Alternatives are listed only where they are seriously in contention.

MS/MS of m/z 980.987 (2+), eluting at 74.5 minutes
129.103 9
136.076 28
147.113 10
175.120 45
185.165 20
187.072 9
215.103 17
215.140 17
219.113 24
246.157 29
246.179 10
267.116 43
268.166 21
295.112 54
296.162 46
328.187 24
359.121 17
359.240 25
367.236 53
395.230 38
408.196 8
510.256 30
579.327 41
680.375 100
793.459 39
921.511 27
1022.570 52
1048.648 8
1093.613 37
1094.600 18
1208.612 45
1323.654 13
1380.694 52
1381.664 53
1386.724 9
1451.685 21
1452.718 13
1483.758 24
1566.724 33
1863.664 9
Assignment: (-17.03)-QALVDAGDDATQITGYLAR - confident
Modified residues: cyclisation to pyroglutamate on the N-terminus
Monoisotopic mass: 1959.9538 Da
Matched intensity: 72%
Bond coverage: 15 of 18
Measured neutral mass: 1959.959 Da
Assigned peaks: imm. Y (136.08) | y1+ (175.12) | int. DA (187.07) | int. VD (215.10) | int. IT (215.14) | y2+ (246.16) | a3+ (268.17) | b3+ (296.16) | int. LVD (328.19) | int. DAGD (359.12) | y3+ (359.24) | a4+ (367.24) | b4+ (395.23) | b5+ (510.26) | y5+ (579.33) | y6+ (680.38) | y7+ (793.46) | y8+ (921.51) | y9+ (1022.57) | y10+ (1093.61) | y11+ (1208.61) | y12+ (1323.65) | y13+ (1380.69) | y15+ (1566.72)

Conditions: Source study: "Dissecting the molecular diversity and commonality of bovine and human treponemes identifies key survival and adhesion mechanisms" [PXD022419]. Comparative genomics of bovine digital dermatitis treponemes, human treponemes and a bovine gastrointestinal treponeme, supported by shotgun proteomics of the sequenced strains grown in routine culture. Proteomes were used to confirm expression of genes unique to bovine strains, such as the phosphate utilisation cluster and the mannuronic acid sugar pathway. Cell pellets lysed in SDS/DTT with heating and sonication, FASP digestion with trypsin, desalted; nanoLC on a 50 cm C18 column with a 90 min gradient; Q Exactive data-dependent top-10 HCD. Sample details: material: cell pellet. Enzymatic digestion was performed using trypsin. Acquired on Q Exactive.